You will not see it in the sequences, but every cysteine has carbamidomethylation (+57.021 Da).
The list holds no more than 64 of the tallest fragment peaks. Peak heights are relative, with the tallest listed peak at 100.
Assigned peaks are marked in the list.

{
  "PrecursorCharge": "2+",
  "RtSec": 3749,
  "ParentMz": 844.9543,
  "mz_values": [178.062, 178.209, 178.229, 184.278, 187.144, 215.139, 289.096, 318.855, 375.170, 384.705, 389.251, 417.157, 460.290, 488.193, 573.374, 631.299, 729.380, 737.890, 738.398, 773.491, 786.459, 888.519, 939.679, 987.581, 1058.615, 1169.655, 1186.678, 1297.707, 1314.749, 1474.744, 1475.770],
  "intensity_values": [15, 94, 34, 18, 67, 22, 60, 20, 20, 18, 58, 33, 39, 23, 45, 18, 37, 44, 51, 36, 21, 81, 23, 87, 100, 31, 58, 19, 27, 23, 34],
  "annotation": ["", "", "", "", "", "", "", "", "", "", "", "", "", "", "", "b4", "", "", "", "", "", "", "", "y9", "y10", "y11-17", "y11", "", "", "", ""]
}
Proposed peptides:
1. EMK(gg)QATDLKAAQLK	toss-up
Neutral mass: 1687.894 Da

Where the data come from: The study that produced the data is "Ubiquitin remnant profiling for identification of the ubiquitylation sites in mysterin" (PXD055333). Organism: Homo sapiens. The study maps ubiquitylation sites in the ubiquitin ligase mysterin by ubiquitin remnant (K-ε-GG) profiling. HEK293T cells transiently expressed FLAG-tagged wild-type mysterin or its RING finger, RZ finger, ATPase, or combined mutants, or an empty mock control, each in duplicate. Sample conditions: strain: HEK293T; material: cells; genotype: mysterin ATPase mutant (K2426A/K2775A) overexpression; extract: K-ε-GG ubiquitin remnant peptide enrichment. The proteins underwent trypsin digestion. The fragmentation method was HCD, and the measurements were made on Orbitrap Fusion Lumos.